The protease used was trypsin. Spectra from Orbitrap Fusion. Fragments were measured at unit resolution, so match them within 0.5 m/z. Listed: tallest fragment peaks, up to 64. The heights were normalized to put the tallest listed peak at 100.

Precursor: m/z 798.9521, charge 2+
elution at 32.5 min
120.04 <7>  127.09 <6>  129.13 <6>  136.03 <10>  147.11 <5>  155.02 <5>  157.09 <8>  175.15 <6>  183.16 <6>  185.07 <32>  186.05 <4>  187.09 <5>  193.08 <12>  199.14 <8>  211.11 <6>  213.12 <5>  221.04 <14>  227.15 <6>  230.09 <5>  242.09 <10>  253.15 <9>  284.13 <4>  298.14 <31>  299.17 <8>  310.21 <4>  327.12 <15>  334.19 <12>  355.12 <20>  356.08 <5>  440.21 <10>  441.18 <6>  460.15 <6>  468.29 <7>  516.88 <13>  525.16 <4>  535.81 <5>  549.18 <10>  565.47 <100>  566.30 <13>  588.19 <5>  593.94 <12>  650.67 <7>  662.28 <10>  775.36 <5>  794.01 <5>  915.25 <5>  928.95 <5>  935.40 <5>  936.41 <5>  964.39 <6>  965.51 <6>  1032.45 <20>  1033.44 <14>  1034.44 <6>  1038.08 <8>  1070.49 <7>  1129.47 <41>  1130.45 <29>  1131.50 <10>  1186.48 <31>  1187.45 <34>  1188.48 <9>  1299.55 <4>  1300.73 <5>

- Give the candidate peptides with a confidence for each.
  ALILGPPC[Carbamidomethyl]LITC[Carbamidomethyl]LR [99%]

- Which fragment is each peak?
  y(1): 175.15
b(2): 185.07
b(3): 298.14
a(5): 440.21
y(8)^2: 516.88
y(4): 549.18
y(9)^2 or b(6): 565.47
y(10)^2: 593.94
y(5): 662.28
y(6): 775.36
y(8): 1032.45
y(8)+i: 1033.44
y(9): 1129.47
y(9)+i: 1130.45
y(10): 1186.48
y(11): 1299.55

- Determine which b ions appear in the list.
  b2 and b3.

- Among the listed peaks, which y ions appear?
  y1, y4, y5, y6, y8, y9, y10 and y11.

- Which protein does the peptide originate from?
  FI23710p1 (mus101-RA, A0A0C5KMR8, Drosophila melanogaster), residues 113 to 126; number of other genes with the same peptide: 1.

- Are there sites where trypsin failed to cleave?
  There are none.